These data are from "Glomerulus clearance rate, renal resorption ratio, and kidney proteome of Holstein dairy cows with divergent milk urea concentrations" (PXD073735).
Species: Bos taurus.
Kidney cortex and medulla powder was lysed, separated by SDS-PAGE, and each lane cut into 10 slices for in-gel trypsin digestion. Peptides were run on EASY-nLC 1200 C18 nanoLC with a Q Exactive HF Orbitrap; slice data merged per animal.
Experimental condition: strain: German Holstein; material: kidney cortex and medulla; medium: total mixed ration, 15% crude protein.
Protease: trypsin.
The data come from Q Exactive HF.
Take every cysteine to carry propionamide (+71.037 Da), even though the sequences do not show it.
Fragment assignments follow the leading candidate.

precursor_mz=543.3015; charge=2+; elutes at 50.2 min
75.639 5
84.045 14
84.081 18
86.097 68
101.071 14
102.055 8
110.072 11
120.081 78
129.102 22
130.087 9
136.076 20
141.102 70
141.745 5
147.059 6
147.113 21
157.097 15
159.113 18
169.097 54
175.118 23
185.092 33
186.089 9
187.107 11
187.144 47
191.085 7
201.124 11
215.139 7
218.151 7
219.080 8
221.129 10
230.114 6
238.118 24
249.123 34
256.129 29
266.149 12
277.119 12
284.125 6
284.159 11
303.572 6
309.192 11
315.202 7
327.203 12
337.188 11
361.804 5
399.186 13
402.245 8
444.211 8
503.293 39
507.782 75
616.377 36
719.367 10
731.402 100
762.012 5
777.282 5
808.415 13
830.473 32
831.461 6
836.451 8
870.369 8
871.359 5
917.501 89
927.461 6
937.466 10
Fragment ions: 175.118 is y1; 402.245 is y3; 503.293 is y4; 616.377 is y5; 731.402 is y6; 830.473 is y7; 917.501 is y8; 507.782 is y9^2; 169.097 is b2; 256.129 is b3; 238.118 is b3-18; 337.188 is b4-18; 141.102 is a2; 157.097 is PS-28 internal; 159.113 is SV-28 internal; 185.092 is PS internal; 187.107 is SV internal; 187.144 is IT-28 internal; 215.139 is IT internal; 266.149 is PSV-18 internal; 284.159 is PSV internal; 399.186 is PSVD internal; 444.211 is DITN internal; 86.097 is imm. L/I
Interpretation: APSVDITNIR
P(correct): 99%
Next best: -
Formula: C46H80N14O16; Mass error: +0.7 ppm; Bonds covered: 8 of 9; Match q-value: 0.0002; From protein: Transketolase (TKT, Q6B855); Species: Bos taurus; Cleavage: one end was not made by the enzyme